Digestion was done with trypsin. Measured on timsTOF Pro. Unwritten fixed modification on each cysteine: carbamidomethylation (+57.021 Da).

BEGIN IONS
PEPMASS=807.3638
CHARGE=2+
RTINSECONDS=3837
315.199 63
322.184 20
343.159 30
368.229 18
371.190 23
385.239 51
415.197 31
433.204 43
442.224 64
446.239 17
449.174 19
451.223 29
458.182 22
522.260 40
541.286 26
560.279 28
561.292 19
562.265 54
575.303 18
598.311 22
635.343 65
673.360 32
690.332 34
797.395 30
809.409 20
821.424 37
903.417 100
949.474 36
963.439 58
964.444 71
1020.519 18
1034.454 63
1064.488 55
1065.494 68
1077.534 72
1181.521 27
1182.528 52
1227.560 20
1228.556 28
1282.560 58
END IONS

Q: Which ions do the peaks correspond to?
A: y3 +PAK at 315.20; y4 +M at 446.24; y5 +N at 560.28; y6 +L at 673.36; y8 +DD at 903.42; y9 +M at 1034.45; y10 +F at 1181.52; y11 +T at 1282.56; b4 at 433.20; b4-H2O at 415.20; b5-H2O at 562.27; int DLN at 343.16; int DDLN at 458.18

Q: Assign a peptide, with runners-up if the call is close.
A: SMITFMDDLNMPAK
Confidence: confident, 99%
Probable co-eluting peptide: GLLTYTSWEDALSR (2+), giving b4 at 385.24; y5 at 561.29; y6 at 690.33; y8 at 963.44; y9 at 1064.49